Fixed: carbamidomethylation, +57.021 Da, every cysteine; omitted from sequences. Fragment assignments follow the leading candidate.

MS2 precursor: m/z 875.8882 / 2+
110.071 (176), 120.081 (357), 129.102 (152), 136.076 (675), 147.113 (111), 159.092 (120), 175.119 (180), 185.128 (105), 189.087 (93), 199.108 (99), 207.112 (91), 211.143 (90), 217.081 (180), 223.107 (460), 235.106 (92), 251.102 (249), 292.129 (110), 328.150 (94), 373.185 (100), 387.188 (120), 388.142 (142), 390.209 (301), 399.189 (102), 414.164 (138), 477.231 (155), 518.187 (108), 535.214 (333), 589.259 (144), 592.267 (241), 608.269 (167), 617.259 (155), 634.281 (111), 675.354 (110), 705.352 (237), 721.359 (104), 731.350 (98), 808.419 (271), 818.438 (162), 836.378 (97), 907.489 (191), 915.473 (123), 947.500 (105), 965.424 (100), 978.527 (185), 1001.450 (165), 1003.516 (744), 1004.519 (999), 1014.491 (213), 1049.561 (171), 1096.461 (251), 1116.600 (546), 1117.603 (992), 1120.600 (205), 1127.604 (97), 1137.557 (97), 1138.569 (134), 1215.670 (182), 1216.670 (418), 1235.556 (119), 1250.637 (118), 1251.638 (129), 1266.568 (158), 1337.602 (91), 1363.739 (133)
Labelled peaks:
  129.102 y1-H2O
  136.076 immonium Y
  147.113 y1
  223.107 a2
  251.102 b2
  292.129 internal YAG
  414.164 b3
  477.231 y4
  608.269 y5
  721.359 y6
  836.378 y7
  965.424 y8
  1096.461 y9
  1266.568 y11
  1337.602 y12
Best match: SYYAGIMEDIMNSEK - confident, 99%
Modifications: none; Molecular formula: C75H115N17O27S2; Monoisotopic mass: 1749.7590 Da; Precursor mass error: +1.6 ppm; Explained intensity: 22%; Bond coverage: 10 of 14; Protein's organism: Mus musculus; Measured neutral mass: 1749.762 Da; Cleavage: one end was not made by the enzyme; Order not fixed by the main ion series: S1-Y2, G5-I6, N12-E14

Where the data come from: The sample was prepared from Mus musculus. Enzyme used for proteolysis: trypsin. Instrument: Orbitrap Exploris 480, HCD.